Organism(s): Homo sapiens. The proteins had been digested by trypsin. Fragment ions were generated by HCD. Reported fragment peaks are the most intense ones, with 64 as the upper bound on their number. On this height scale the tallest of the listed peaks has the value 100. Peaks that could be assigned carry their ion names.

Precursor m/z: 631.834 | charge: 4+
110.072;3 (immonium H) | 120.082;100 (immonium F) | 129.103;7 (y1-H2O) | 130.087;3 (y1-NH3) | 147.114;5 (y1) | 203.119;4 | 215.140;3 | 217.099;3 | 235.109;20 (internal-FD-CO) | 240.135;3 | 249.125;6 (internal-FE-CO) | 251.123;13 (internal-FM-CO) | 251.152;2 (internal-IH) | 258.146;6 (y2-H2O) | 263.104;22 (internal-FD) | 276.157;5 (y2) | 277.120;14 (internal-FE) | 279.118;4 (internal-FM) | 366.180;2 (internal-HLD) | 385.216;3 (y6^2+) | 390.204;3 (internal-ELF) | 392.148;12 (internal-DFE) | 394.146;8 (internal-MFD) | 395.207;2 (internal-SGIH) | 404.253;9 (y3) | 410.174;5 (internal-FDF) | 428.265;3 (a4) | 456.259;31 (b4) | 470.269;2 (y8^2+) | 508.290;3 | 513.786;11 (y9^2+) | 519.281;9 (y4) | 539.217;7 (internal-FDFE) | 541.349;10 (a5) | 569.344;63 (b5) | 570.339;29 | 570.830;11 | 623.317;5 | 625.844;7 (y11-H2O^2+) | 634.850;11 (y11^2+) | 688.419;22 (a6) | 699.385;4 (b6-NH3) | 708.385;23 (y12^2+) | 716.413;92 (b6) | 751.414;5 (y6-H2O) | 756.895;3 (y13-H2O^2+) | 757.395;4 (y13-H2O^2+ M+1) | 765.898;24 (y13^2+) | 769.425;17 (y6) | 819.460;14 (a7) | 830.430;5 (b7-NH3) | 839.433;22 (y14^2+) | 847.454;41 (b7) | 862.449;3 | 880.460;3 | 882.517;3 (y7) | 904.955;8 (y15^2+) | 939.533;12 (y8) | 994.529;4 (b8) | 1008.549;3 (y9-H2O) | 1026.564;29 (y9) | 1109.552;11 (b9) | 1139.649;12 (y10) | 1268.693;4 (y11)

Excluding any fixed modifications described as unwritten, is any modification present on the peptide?
Modifications to report: none.

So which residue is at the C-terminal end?
Lysine [K].

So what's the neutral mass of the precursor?
From (m/z − 1.00728) × 4 we get 2523.307 Da.

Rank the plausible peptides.
RVAELFMFDFEISGIHLDKEK, probability 0.99

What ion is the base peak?
For m/z 120.082, the assignment is immonium F: the immonium ion of phenylalanine.

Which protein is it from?
Mitochondrial intermediate peptidase (MIPEP, Q99797), residues 181 to 201.

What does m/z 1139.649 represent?
m/z 1139.649 is assigned as y10, that is, the last 10 residues (ISGIHLDKEK), charge 1+.

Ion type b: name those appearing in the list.
b4, b5, b6, b7, b8 and b9.